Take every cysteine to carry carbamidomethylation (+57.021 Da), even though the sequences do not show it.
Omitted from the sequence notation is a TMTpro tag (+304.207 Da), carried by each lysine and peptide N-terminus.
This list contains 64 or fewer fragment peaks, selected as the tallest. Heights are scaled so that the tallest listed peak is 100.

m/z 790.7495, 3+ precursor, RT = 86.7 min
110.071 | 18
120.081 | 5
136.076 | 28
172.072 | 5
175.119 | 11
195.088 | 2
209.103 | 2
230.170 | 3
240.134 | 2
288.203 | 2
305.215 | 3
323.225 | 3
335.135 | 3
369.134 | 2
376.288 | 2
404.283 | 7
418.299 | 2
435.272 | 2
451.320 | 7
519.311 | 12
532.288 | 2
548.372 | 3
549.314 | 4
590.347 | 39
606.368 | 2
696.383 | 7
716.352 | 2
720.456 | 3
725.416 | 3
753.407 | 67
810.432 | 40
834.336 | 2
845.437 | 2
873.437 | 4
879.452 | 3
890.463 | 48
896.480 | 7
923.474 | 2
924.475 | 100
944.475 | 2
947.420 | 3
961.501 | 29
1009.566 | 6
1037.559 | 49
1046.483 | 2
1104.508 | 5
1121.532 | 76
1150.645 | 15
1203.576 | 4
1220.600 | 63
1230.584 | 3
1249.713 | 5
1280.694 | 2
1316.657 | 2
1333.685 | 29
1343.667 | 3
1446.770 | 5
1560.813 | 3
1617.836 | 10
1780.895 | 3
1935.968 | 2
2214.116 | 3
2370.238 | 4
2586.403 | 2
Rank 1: VDAYGNLLVCAHGFNFIR [0.99]
Formula: C102[13C]7H165N27[15N]2O28S | Matched intensity: 93% | Cleavages seen: 17 of 17 | Protein's organism: Rattus norvegicus
Annotation:
y1: 175.119
y2: 288.203
y3: 435.272
y4: 549.314
y5: 696.383
y7: 890.463
y8: 961.501
y9: 1121.532
y10: 1220.600
y11: 1333.685
y12: 1446.770
y13: 1560.813
y15: 1780.895
b1: 404.283
b2: 519.311
b3: 590.347
b4: 753.407
b5: 810.432
b6: 924.475
b7: 1037.559
b8: 1150.645
b9: 1249.713
b12: 1617.836
b15: 1935.968
y4-17: 532.288
y7-17: 873.437
y8-17: 944.475
y9-17: 1104.508
y10-17: 1203.576
y11-17: 1316.657
a1: 376.288
a4: 725.416
a6: 896.480
a7: 1009.566
parent: 2370.238
internal GN: 172.072
internal HG: 195.088
internal AH: 209.103
internal YGN: 335.135
internal CAH: 369.134
H immonium: 110.071
F immonium: 120.081
Y immonium: 136.076
whole tag: 305.215

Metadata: This one is from Rattus norvegicus. Experimental condition: material: hippocampus; time: young adult (8 weeks old at start); tmt mix: ethanol gavage and water gavage rats; fraction: 15. Digestion enzyme: trypsin. What were the spectra measured on? Q Exactive HF.